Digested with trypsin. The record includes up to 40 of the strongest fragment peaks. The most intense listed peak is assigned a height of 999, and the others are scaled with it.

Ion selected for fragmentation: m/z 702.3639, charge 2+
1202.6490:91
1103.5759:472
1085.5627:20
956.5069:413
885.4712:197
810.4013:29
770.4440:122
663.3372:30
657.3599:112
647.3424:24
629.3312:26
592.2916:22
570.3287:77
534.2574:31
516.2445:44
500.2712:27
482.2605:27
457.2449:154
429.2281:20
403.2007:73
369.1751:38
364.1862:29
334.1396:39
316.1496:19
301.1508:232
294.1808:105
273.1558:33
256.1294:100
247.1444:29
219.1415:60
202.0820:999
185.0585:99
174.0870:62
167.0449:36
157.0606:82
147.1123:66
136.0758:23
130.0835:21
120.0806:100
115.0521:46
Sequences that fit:
1. SNVFADLSLYFK, 99%
PTMs: none; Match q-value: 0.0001; Residues the ladder does not order: S1-N2
What each peak is: {"147.1123": "y1", "294.1808": "y2", "457.2449": "y3", "570.3287": "y4", "657.3599": "y5", "770.4440": "y6", "885.4712": "y7", "956.5069": "y8", "1103.5759": "y9", "1202.6490": "y10", "202.0820": "b2", "301.1508": "b3", "1085.5627": "y9-18", "174.0870": "a2", "273.1558": "a3", "247.1444": "int(VF)", "316.1496": "int(DLS)", "334.1396": "int(FAD)", "364.1862": "int(SLY)", "120.0806": "Imm-F", "136.0758": "Imm-Y"}